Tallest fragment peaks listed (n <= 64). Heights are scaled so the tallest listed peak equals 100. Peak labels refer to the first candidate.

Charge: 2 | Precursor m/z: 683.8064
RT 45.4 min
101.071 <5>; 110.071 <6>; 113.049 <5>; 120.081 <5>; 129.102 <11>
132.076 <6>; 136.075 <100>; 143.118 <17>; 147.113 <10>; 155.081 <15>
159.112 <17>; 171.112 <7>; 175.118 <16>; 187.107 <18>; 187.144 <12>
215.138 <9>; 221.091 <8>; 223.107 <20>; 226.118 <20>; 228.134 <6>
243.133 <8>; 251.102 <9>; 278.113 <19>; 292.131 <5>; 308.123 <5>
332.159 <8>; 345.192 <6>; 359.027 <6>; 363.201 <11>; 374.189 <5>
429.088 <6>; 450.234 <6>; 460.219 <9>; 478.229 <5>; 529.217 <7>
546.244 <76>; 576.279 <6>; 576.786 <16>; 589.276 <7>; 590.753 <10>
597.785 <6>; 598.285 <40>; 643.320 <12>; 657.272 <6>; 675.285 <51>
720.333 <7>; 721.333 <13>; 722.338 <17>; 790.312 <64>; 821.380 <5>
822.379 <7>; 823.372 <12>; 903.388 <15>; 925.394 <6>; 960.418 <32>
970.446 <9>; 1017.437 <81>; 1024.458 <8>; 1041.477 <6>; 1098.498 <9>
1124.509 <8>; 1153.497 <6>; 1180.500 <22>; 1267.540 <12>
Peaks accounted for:
ion	m/z
imm(Y)	136.075
internal-GL-CO	143.118
a(2)	159.112
internal-GL	171.112
y(1)	175.118
b(2)	187.107
internal-YG	221.091
internal-SY-CO	223.107
internal-GGL	228.134
internal-SY	251.102
internal-YGG	278.113
internal-SYG	308.123
b(3)-H2O	332.159
y(4)-NH3	529.217
y(4)	546.244
y(10)^2	590.753
y(5)-H2O	657.272
y(5)	675.285
y(6)	790.312
y(7)	903.388
y(8)	960.418
y(9)	1017.437
y(10)	1180.500
y(11)	1267.540
Proposed peptide: VSYGGLDEPNC[Carbamidomethyl]R, almost certain
Modifications: carbamidomethylation on C11; Calculated monoisotopic mass: 1365.5983 Da; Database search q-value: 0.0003

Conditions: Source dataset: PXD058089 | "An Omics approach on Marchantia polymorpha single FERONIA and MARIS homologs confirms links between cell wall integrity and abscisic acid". The origin of the sample is Marchantia polymorpha. The sample: run type: fraction series; material: thallus with rhizoids; pooled conditions: Tak-1, Tak-2, Mpfer-1, Mpmri-1; extract: strong cation exchange fractionation; fraction: SCX fraction 5. Peptides were produced with trypsin as the protease. Note that the data were acquired on Q Exactive Plus with HCD fragmentation.